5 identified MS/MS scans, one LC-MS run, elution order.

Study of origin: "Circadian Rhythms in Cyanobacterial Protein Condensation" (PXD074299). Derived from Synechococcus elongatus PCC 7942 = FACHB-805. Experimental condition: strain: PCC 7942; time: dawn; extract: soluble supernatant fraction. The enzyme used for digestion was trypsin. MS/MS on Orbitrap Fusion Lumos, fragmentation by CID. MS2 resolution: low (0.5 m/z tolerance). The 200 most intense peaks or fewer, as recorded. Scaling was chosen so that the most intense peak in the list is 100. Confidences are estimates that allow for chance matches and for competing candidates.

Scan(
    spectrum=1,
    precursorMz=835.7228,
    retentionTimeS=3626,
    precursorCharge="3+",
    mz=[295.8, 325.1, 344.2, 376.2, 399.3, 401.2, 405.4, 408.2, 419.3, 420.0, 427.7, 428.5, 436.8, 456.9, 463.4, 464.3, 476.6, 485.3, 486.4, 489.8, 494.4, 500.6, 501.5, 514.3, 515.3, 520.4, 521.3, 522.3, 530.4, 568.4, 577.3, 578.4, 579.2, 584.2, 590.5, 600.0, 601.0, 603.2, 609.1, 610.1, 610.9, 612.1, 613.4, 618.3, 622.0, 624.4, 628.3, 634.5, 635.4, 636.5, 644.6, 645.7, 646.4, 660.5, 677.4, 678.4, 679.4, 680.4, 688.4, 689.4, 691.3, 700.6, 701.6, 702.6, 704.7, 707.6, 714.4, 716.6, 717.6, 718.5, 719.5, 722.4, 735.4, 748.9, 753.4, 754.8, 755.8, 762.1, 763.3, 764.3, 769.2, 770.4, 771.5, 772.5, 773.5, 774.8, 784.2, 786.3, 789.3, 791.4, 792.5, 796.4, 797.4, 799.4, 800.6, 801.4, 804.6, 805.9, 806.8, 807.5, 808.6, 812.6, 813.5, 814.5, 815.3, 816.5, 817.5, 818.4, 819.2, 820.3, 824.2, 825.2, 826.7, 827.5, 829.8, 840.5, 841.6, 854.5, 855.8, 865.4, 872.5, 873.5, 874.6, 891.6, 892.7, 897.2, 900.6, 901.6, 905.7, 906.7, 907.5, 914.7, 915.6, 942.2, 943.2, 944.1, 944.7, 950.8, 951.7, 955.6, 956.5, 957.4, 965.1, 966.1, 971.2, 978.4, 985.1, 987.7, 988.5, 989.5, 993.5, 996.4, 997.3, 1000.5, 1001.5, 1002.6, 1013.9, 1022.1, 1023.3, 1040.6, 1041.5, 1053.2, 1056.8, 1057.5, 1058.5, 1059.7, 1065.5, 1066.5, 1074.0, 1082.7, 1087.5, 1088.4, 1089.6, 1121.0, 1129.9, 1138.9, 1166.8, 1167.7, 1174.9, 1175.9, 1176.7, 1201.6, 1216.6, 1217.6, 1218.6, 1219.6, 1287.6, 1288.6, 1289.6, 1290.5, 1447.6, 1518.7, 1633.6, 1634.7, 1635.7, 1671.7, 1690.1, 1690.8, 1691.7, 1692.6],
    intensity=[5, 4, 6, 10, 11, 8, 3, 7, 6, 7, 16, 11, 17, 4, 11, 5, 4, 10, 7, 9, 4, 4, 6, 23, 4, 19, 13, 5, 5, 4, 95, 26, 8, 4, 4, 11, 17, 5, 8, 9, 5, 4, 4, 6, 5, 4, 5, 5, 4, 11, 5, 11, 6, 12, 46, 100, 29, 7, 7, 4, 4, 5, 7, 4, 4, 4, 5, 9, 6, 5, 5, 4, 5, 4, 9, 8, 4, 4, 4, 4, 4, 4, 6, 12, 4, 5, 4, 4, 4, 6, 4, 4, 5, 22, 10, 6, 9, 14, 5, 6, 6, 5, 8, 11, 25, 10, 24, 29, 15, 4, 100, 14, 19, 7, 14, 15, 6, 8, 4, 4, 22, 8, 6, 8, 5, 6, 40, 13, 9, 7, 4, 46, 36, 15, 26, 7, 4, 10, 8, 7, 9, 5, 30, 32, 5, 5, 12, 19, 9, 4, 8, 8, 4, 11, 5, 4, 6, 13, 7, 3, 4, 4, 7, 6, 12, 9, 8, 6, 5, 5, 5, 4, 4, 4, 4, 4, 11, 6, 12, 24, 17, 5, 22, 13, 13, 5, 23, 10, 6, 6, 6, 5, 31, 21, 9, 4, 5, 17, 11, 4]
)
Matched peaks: y1 = 376.2; y2 = 463.4; y3 = 520.4; y4 = 577.3; y5 = 678.4; y6 = 815.3; y7 = 872.5; y7++ = 436.8; y9 = 1058.5; y10 = 1218.6; y10++ = 610.1; y11++ = 645.7; y13++ = 753.4; y16++ = 996.4; b1 = 344.2; b2 = 401.2; b3 = 514.3; b4 = 677.4; b5 = 840.5; b6 = 1000.5; b7 = 1087.5; b8 = 1216.6; b9 = 1287.6; b10 = 1447.6; b11 = 1518.7; b12 = 1633.6; b12++ = 817.5; b13 = 1690.8; b15++ = 965.1; b16++ = 993.5; b17++ = 1022.1; b18++ = 1065.5; y6-H2O = 797.4; y7-H2O = 854.5; y10-H2O++ = 601.0; b14++ or y15++ = 914.7; y8 or y16-H2O++ = 987.7; prec-H2O+++ = 829.8; b3 13C = 515.3; y4 13C = 578.4; y5 13C = 679.4; y6 13C = 816.5; b5 13C = 841.6; y7 13C = 873.5; b6 13C = 1001.5; y9 13C = 1059.7; b7 13C = 1088.4; b8 13C = 1217.6; y10 13C = 1219.6; b9 13C = 1288.6; b12 13C = 1634.7; b13 13C = 1691.7
Rank 1: [TMT6plex]-NGLYYC[Carbamidomethyl]SEAC[Carbamidomethyl]ADGHTGGSK[TMT6plex] [99%]
Mods: a TMT 6/10/11-plex tag on the N-terminus, carbamidomethylation on C6, carbamidomethylation on C10 and a TMT 6/10/11-plex tag on K19; Chemical formula: C99[13C]8H163N27[15N]2O36S2; Error: -0.0 ppm; Cleavages seen: 18 of 18; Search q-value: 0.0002; Order not shown by the fragments: none

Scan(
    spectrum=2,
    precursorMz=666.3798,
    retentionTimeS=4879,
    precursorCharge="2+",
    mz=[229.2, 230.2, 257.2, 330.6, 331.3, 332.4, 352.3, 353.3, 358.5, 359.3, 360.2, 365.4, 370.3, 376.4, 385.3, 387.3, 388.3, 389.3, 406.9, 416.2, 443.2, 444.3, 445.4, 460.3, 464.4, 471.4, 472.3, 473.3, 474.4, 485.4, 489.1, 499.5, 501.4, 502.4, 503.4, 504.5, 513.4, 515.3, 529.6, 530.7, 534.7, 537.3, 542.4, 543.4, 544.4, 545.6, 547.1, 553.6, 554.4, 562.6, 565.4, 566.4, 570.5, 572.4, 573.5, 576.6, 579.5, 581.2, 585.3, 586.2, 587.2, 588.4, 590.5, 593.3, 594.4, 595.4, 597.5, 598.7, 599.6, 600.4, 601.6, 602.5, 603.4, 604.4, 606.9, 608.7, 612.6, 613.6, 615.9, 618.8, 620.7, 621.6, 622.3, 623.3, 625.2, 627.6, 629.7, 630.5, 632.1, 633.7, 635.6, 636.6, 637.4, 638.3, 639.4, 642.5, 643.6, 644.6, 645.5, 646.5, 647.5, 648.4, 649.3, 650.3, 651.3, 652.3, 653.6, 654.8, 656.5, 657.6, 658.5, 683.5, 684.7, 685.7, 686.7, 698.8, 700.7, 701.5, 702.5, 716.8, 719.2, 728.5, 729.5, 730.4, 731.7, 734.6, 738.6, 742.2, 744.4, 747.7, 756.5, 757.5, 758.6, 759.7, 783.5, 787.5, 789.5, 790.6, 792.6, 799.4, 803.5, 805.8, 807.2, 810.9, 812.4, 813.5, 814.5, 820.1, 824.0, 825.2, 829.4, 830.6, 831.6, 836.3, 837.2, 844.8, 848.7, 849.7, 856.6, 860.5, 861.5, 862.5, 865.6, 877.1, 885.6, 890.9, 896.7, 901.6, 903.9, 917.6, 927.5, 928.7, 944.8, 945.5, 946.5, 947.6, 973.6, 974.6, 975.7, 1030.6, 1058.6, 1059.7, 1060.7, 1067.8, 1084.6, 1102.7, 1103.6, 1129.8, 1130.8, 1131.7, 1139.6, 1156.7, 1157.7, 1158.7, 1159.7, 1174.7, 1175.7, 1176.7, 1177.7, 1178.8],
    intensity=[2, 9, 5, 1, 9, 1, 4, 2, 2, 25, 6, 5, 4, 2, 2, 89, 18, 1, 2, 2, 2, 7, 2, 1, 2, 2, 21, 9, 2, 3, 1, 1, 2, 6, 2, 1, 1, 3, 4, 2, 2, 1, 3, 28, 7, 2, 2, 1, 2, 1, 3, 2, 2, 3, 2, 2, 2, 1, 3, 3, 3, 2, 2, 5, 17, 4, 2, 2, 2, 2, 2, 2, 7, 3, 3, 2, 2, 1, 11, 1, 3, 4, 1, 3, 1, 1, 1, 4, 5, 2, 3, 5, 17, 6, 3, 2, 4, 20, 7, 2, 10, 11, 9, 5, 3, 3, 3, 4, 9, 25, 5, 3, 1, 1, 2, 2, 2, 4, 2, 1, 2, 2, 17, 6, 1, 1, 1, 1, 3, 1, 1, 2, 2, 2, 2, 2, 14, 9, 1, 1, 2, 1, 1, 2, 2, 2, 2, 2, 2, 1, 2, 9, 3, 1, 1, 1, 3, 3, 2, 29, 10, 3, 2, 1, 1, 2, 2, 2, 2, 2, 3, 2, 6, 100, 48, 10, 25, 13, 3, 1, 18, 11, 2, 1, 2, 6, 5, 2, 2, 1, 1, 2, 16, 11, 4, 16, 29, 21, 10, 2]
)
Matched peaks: y3 = 387.3; y4 = 502.4; y5 = 603.4; y6 = 789.5; y7 = 860.5; y8 = 973.6; b1 = 359.3; b2 = 472.3; b3 = 543.4; b4 = 729.5; b5 = 830.6; b6 = 945.5; b7 = 1058.6; b8 = 1157.7; y2-NH3 = 257.2; y3-NH3 = 370.3; b6-H2O = 927.5; a1 = 331.3; a2 = 444.3; a3 = 515.3; prec-H2O++ = 657.6; b1 13C = 360.2; y3 13C = 388.3; b2 13C = 473.3; y4 13C = 503.4; b3 13C = 544.4; y5 13C = 604.4; b4 13C = 730.4; y6 13C = 790.6; b5 13C = 831.6; y7 13C = 861.5; b6-H2O 13C = 928.7; b6 13C = 946.5; y8 13C = 974.6; b7 13C = 1059.7; b8 13C = 1158.7
Rank 1: [TMT6plex]-EIAWTDLVR [99%]
Mods: a TMT 6/10/11-plex tag on the N-terminus; Chemical formula: C58[13C]4H99N14[15N]O17; Error: +0.2 ppm; Cleavages seen: 8 of 8; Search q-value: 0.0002; Protein: Glutamate--tRNA ligase (gltX, Q8L1E5); Order not shown by the fragments: none

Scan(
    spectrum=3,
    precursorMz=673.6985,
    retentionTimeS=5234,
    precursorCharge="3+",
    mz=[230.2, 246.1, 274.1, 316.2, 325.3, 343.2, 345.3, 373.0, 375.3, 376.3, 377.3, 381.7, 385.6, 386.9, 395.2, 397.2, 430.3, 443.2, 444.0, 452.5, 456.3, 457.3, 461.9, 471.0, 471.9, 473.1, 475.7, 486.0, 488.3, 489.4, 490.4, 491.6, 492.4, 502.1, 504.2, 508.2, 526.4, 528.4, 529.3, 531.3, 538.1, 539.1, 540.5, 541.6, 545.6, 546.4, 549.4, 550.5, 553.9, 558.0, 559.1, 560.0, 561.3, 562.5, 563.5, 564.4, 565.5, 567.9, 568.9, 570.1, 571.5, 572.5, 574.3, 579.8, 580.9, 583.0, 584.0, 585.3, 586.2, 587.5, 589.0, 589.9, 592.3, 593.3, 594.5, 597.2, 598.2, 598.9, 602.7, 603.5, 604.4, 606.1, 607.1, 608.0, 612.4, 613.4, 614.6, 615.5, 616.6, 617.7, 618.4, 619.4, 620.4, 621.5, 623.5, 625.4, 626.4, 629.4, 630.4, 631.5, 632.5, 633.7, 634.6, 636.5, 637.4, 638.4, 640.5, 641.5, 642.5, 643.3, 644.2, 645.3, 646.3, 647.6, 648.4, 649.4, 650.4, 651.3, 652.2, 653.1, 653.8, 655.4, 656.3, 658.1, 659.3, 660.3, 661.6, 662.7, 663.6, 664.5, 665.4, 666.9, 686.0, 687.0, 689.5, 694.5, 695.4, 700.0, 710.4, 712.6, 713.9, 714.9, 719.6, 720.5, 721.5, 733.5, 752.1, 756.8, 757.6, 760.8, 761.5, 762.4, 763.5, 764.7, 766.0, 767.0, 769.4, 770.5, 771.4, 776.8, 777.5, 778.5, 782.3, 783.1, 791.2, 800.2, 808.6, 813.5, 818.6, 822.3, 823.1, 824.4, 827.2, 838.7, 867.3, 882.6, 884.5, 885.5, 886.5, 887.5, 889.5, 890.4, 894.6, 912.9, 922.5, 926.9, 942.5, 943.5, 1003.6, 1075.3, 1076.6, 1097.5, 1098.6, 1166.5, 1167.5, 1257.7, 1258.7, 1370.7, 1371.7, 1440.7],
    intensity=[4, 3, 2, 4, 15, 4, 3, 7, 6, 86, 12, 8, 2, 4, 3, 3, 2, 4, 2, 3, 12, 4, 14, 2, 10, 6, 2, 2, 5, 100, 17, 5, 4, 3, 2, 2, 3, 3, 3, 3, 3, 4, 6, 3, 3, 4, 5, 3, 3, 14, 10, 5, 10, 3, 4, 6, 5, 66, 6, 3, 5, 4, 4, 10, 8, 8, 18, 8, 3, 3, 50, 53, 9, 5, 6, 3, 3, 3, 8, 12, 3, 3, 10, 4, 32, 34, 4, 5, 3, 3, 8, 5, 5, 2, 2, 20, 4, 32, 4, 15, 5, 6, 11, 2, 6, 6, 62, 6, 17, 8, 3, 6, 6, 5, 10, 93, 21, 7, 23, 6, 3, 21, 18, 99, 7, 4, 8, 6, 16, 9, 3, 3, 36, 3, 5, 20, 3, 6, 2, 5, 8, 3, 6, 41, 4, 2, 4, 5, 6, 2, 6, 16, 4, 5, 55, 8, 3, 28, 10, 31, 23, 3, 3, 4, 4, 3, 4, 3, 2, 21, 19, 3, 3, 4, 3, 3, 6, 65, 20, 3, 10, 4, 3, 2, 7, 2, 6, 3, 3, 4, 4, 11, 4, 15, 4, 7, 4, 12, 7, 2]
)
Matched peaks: y1 = 376.3; y2 = 489.4; y3 = 649.4; y3++ = 325.3; y4 = 762.4; y4++ = 381.7; y5 = 922.5; y5++ = 461.9; y7++ = 567.9; y8++ = 625.4; b1 = 343.2; b2 = 456.3; b3 = 642.5; b4 = 770.5; b5 = 885.5; b7 = 1097.5; b8 = 1257.7; b8++ = 629.4; b9 = 1370.7; b9++ = 686.0; b10++ = 766.0; y3-H2O = 631.5; y1 13C = 377.3; b2 13C = 457.3; y2 13C = 490.4; y3-H2O 13C = 632.5; b3 13C = 643.3; y3 13C = 650.4; y4 13C = 763.5; b4 13C = 771.4; b5 13C = 886.5; b7 13C = 1098.6; b8 13C = 1258.7; b9 13C = 1371.7
Rank 1: [TMT6plex]-LLWQDPDC[Carbamidomethyl]LC[Carbamidomethyl]LK[TMT6plex] [99%]
Mods: a TMT 6/10/11-plex tag on the N-terminus, carbamidomethylation on C8, carbamidomethylation on C10 and a TMT 6/10/11-plex tag on K12; Chemical formula: C85[13C]8H149N19[15N]2O24S2; Error: +0.1 ppm; Cleavages seen: 10 of 11; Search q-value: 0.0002; Protein: Hfq-related domain-containing protein (Synpcc7942_1926, Q31LW3); Order not shown by the fragments: P6-D7

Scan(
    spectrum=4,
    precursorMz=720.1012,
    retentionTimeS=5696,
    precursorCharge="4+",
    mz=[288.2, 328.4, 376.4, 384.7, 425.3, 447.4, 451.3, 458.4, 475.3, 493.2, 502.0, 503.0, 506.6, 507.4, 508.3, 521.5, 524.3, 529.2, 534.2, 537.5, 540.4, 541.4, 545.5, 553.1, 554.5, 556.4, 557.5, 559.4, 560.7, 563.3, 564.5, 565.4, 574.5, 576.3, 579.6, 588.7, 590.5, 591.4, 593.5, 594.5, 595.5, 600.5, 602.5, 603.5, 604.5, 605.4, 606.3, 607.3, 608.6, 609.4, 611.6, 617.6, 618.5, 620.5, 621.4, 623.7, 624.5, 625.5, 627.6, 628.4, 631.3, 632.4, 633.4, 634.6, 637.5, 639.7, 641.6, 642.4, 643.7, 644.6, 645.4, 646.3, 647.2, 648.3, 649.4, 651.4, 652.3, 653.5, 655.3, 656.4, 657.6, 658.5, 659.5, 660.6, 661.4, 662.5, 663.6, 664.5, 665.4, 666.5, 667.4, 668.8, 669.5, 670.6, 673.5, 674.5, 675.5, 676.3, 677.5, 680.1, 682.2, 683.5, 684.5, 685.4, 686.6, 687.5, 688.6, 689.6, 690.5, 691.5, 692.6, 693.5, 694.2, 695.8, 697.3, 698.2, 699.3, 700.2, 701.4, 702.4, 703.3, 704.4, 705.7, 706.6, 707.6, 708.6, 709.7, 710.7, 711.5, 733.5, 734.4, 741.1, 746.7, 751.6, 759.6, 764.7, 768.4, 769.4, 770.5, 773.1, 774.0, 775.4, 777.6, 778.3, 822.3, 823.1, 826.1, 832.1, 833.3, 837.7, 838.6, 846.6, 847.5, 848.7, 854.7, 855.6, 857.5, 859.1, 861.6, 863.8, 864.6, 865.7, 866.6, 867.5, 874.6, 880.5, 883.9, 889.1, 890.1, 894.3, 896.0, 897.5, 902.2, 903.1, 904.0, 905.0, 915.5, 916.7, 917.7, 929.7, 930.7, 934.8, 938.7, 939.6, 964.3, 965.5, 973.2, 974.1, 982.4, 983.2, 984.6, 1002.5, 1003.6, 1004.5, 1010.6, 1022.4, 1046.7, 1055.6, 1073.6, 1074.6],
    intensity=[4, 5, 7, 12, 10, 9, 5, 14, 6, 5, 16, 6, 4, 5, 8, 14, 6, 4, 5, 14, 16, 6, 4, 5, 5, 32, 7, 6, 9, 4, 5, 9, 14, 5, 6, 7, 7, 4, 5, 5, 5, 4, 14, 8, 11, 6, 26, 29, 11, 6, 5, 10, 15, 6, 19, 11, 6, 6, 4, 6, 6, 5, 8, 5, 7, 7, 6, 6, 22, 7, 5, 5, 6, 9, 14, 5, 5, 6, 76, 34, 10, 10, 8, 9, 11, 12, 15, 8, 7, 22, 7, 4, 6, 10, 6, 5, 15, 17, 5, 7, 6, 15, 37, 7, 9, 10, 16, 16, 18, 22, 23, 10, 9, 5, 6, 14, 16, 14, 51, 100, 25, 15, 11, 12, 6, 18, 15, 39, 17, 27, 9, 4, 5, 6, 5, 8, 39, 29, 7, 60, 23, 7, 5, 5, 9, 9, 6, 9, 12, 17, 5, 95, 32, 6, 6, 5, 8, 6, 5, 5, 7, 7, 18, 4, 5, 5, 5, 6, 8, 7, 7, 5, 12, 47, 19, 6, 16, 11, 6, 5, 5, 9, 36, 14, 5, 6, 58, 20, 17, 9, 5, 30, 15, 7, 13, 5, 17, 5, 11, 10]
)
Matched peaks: y2 = 288.2; y3 = 425.3; y4 = 540.4; y5 = 655.3; y6 = 768.4; y7 = 915.5; y8 = 1002.5; y9 = 1073.6; y13++ = 822.3; y15++ = 934.8; b4 = 733.5; b6 = 1010.6; b7++ = 574.5; b10++ = 773.1; b11++ = 846.6; b12++ = 903.1; b13++ = 938.7; b14-H2O++ = 973.2; y4 13C = 541.4; y5 13C = 656.4; b4 13C = 734.4; y8 13C = 1003.6
Rank 1: [TMT6plex]-YQPDYNHSYFFIASFIDDHLR [99%]
Mods: a TMT 6/10/11-plex tag on the N-terminus; Chemical formula: C133[13C]4H186N31[15N]O37; Error: -0.1 ppm; Cleavages seen: 14 of 20; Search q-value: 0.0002; Order not shown by the fragments: Y1-D4, Y5-N6, Y9-F10, L20-R21

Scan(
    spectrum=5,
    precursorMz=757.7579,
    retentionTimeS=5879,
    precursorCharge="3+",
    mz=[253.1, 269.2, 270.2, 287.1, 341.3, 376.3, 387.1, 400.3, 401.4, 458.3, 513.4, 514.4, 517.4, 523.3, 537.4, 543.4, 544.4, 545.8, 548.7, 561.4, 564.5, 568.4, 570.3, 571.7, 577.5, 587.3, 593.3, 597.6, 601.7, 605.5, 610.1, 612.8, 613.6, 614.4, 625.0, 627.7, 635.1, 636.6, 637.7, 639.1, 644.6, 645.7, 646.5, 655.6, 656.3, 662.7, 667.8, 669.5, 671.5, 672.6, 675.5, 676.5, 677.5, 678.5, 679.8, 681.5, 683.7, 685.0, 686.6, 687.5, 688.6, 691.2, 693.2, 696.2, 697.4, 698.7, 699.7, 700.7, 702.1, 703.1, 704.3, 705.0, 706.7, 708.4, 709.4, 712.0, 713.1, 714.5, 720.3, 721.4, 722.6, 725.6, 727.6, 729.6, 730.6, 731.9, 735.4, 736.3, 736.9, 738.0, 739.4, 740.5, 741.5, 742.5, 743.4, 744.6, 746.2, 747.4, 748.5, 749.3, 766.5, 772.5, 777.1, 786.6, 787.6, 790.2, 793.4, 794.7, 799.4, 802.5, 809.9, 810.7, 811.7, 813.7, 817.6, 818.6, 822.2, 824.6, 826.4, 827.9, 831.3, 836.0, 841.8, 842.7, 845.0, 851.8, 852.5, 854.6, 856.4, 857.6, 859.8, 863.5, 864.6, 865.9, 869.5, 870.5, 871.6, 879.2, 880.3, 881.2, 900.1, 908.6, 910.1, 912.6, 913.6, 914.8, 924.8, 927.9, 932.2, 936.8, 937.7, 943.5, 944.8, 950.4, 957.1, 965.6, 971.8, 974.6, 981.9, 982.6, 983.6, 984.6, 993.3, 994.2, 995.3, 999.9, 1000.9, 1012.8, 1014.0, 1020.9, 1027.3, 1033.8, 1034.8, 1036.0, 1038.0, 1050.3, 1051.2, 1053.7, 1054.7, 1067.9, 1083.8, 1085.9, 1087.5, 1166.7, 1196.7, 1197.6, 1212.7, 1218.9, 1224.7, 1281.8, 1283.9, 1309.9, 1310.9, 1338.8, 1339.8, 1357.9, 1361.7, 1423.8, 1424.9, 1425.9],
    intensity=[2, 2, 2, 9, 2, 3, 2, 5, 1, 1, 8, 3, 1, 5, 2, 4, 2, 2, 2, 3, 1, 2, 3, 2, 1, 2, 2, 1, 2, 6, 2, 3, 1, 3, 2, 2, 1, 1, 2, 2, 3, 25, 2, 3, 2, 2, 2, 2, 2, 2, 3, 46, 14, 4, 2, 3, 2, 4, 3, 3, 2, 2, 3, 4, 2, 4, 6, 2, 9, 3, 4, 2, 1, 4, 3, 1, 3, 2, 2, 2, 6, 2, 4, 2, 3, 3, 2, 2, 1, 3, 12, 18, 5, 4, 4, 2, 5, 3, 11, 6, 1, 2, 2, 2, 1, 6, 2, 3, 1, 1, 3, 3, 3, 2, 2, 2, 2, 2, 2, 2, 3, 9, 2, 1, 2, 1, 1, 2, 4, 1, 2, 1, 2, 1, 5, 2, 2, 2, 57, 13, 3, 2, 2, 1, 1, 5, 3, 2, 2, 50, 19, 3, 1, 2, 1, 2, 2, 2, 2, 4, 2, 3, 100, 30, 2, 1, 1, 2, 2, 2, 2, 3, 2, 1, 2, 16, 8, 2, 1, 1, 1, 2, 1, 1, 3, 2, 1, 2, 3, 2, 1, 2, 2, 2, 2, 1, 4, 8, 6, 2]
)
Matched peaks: y3 = 287.1; y7 = 740.5; y8 = 869.5; y9 = 982.6; b2 = 400.3; b4 = 676.5; b10++ = 645.7; b11++ = 702.1; b14++ = 880.3; b15++ = 936.8; b16++ = 993.3; b17++ = 1050.3; y3-H2O = 269.2; y3-NH3 = 270.2; y5 or b3 = 513.4; b2 13C = 401.4; b4 13C = 677.5; y7 13C = 741.5; y9 13C = 983.6
Rank 1: [TMT6plex]-GILYPPYGQALEQVLINPG [90%]
Mods: a TMT 6/10/11-plex tag on the N-terminus; Chemical formula: C104[13C]4H168N23[15N]O29; Error: +0.2 ppm; Cleavages seen: 9 of 18; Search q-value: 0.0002; Protein: Methylthioribose-1-phosphate isomerase (mtnA, Q31LP7); Order not shown by the fragments: G1-I2, L3-Y4, P5-A10, Q13-V14, P18-G19